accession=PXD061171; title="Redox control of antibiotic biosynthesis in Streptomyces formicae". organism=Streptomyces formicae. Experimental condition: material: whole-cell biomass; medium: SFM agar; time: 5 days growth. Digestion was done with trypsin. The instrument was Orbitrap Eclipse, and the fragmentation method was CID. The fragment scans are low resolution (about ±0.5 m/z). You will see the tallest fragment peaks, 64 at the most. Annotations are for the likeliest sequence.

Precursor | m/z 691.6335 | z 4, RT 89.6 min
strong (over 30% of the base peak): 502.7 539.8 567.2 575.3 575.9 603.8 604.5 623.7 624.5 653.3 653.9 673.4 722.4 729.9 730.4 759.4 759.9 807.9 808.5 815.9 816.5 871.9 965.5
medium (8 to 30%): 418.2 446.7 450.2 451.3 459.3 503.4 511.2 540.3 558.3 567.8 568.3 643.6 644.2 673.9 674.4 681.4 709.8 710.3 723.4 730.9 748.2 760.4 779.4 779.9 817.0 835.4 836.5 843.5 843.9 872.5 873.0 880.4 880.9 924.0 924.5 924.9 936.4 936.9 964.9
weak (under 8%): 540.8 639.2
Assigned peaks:
- y1, 451.3
- b2-NH3 or y5 2+, 459.3
- b10 2+, 603.8
- b11 2+, 653.3
- b12 2+, 709.8
- b4, 722.4
- b4 iso1, 723.4
- y10 2+, 729.9
- b13 2+, 759.4
- y11 2+, 779.4
- y12 2+, 807.9
- b14 2+, 815.9
- b5, 835.4
- b5 iso1, 836.5
- y13 2+, 843.5
- y14 2+, 871.9
- b15 2+, 880.4
- b16 2+, 924.0
- y15 2+, 936.4
- y16 2+, 964.9
Best match: [TMTpro]-NGFVLGEGAGVIVLESEEHAK[TMTpro]
Confidence in the match: secure
Other possibilities: none
Modifications: a TMTpro tag on the N-terminus and a TMTpro tag on K21
Formula: C111[13C]14H201N27[15N]4O38
Explained intensity: 35%
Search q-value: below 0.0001
Source protein: 3-oxoacyl-[acyl-carrier-protein] synthase 2 (KY5_2468, A0A291Q7I7)
Residues: 234-254
Taxon: Streptomyces formicae
Observed mass: 2762.505 Da